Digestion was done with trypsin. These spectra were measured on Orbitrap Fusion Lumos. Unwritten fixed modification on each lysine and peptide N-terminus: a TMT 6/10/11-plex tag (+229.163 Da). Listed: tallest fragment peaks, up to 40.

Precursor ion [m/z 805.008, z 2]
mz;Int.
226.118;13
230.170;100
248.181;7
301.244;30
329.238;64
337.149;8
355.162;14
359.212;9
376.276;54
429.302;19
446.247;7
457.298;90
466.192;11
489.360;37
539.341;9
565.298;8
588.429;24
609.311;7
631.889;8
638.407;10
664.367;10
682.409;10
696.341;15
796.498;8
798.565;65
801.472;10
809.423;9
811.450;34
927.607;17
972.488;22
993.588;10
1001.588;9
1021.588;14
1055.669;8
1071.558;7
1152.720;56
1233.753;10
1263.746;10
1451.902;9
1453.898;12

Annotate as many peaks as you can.
intact tag at 230.170, b2 at 457.298, y5 at 798.565, b1 at 329.238, y8 at 1152.720, y1 at 376.276, y2 at 489.360, b5 at 811.450, a1 at 301.244, y3 at 588.429, a2 at 429.302, y6 at 927.607, int PQE at 355.162, b7 at 1021.588, int QP at 226.118, int PQEPLV at 664.367, b4 at 682.409, a7 at 993.588, y9-17 at 1263.746, int PQE-18 at 337.149, y7 at 1055.669, y9-18(2+) at 631.889, int PQEPL at 565.298, parent-17(2+) at 796.498

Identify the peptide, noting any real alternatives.
VQPQEPLVLK
Reliability: 0.99
Could also be: n/a